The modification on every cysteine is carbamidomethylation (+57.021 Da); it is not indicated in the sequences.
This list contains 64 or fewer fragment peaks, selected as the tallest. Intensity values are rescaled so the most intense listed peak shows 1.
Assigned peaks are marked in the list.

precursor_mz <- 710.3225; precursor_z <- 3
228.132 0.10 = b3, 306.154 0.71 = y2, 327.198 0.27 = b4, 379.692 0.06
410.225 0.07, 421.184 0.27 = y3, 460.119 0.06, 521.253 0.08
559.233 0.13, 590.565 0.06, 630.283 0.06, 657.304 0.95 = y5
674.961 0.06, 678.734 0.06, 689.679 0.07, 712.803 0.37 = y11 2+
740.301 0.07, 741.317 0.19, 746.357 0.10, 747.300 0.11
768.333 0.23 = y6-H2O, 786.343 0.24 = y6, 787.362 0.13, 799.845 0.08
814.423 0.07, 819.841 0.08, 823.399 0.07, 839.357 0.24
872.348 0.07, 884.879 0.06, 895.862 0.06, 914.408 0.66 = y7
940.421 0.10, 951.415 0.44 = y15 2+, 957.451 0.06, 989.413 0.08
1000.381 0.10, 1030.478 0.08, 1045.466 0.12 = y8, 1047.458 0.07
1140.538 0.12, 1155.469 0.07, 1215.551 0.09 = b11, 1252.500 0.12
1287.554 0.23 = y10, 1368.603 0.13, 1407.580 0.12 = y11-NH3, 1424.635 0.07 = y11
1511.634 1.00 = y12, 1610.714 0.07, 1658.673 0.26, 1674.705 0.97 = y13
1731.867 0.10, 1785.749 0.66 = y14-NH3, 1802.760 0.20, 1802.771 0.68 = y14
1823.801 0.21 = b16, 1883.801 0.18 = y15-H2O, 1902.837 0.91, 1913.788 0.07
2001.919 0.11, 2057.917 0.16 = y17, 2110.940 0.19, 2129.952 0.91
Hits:
1. AGVVQYSHNQMQEHVDMR (99%)
Modified residues: none
Formula: C88H137N29O29S2
Monoisotopic mass: 2127.9578 Da
Precursor error: -5.7 ppm
Matched intensity: 60%
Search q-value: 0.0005
Source protein: Collagen alpha-1(VI) chain (Col6a1, Q04857)
Residues: 659-676
Cleavage: one end was not made by the enzyme

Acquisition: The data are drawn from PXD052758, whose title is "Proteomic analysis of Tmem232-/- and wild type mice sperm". Sample origin: Mus musculus. Sample conditions: material: sperm from caudal epididymis; time: 8 weeks old; multiplexed genotypes: Tmem232 knockout and wild type. Peptides were produced with trypsin as the protease. Instrument used: timsTOF Pro. Multiply charged fragments may be listed at their singly charged m/z, since the data were charge-deconvoluted.